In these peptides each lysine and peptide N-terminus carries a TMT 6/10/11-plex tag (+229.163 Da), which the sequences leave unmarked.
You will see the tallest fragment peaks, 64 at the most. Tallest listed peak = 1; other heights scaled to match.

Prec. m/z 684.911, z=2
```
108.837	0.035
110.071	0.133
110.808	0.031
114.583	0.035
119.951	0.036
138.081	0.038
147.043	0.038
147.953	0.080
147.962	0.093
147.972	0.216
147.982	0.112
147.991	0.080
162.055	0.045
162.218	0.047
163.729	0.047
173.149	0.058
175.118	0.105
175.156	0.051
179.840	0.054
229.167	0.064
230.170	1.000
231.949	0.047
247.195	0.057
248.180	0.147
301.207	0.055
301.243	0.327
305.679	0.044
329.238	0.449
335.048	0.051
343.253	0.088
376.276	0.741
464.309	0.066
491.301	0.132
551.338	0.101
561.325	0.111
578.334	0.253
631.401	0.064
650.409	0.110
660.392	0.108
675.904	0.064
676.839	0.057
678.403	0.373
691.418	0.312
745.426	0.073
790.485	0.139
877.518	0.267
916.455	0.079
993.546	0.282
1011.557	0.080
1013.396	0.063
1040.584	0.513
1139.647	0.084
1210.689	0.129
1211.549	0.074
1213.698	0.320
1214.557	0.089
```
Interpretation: VYSVLSDK
Est. probability: 0.99
Calculated monoisotopic mass: 1367.8066 Da
Matched intensity: 64%
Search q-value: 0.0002
Organism: Canis lupus
Precursor neutral mass: 1367.807 Da
Residues the ladder does not order: none
Explained peaks:
- 376.276: y(1)
- 491.301: y(2)
- 578.334: y(3)
- 691.418: y(4)
- 790.485: y(5)
- 877.518: y(6)
- 1040.584: y(7)
- 329.238: b(1)
- 678.403: b(4)
- 993.546: b(7)
- 561.325: b(3)-H2O
- 660.392: b(4)-H2O
- 301.243: a(1)
- 464.309: a(2)
- 551.338: a(3)
- 650.409: a(4)
- 675.904: parent-H2O^2+
- 230.170: tag ion

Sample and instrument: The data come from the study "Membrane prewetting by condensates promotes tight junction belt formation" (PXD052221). The sample analysed here came from Canis lupus familiaris. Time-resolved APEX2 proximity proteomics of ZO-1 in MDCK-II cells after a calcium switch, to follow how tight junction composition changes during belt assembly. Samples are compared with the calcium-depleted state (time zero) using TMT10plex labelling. The peptides come from proteins digested with trypsin. Data acquired on Orbitrap Fusion Lumos.